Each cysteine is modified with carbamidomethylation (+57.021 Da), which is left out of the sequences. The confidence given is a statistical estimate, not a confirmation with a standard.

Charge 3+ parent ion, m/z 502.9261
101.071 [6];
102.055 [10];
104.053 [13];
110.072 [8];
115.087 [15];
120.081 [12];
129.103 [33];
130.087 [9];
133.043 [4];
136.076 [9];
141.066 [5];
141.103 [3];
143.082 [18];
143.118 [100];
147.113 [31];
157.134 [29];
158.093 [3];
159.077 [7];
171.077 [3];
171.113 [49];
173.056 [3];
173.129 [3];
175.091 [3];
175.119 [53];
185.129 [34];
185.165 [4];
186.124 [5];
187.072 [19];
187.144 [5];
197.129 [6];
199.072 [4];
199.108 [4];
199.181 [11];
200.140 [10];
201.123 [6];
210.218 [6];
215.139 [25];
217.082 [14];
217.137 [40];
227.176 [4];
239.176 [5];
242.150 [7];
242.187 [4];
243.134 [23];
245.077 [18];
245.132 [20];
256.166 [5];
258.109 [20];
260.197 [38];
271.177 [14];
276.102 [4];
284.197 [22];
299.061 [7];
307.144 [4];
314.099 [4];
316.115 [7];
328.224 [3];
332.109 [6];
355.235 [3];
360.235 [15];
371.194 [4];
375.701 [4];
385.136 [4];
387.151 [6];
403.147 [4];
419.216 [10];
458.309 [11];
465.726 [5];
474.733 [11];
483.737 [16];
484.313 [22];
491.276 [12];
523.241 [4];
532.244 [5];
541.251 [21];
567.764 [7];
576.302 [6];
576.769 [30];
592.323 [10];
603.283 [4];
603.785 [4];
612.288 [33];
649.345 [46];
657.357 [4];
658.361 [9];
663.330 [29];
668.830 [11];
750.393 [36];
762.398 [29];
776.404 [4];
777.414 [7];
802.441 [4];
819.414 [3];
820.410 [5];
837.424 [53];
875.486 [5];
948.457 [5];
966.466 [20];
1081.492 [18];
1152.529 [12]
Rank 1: GLLAADESTGTMGKR (confidence 0.99)
PTMs: none
Elemental formula: C61H107N19O23S
Calculated mass: 1505.7508 Da
Share of listed intensity explained: 63%
Cleavages seen: 12 of 14
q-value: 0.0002
From protein: Fructose-bisphosphate aldolase (LOC116288771, A0A6P8H7K2)
Protein positions: 26-40
Measured neutral mass: 1505.756 Da
Residues whose order the peaks leave open: G1-L2, G13-K14
Peak labels:
| m/z | ion |
|---|---|
| 102.055 | imm(E) |
| 104.053 | imm(M) |
| 115.087 | internal AA-CO |
| 141.066 | internal TG-H2O |
| 143.082 | internal AA |
| 143.118 | a2 |
| 157.134 | internal LA-CO |
| 158.093 | y1-NH3 |
| 159.077 | internal TG |
| 171.113 | b2 |
| 175.119 | y1 |
| 185.129 | internal LA |
| 186.124 | internal GK |
| 187.072 | internal AD |
| 199.072 | internal ES-H2O |
| 199.181 | internal LL-CO |
| 217.082 | internal ES |
| 227.176 | internal LL |
| 245.077 | internal DE |
| 256.166 | internal LAA |
| 258.109 | internal AAD |
| 284.197 | b3 |
| 314.099 | internal DES-H2O |
| 316.115 | internal ADE |
| 332.109 | internal DES |
| 355.235 | b4 |
| 360.235 | y3 |
| 371.194 | internal LAAD |
| 375.701 | y7 2+ |
| 387.151 | internal AADE |
| 403.147 | internal ADES |
| 419.216 | y8 2+ |
| 474.733 | y9-H2O 2+ |
| 483.737 | y9 2+ |
| 491.276 | y4 |
| 532.244 | y10-H2O 2+ |
| 541.251 | y10 2+ |
| 567.764 | y11-H2O 2+ |
| 576.769 | y11 2+ |
| 592.323 | y5 |
| 603.283 | y12-H2O 2+ |
| 603.785 | y12-H2O 2+ isotope |
| 612.288 | y12 2+ |
| 649.345 | y6 |
| 668.830 | y13 2+ |
| 750.393 | y7 |
| 819.414 | y8-H2O |
| 837.424 | y8 |
| 948.457 | y9-H2O |
| 966.466 | y9 |
| 1081.492 | y10 |
| 1152.529 | y11 |
Probable second peptide in the scan: MLVSGSGDIK (2+), giving y1 147.113, b2 245.132, y2 260.197, y6 576.302, y7 663.330, y8 762.398, y9 875.486

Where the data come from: Species sampled: Actinia fragacea. Experimental condition: extract: SDT buffer protein extract, trypsin digest. enzyme=trypsin. Tandem mass spectra were obtained on Q Exactive HF by means of HCD fragmentation.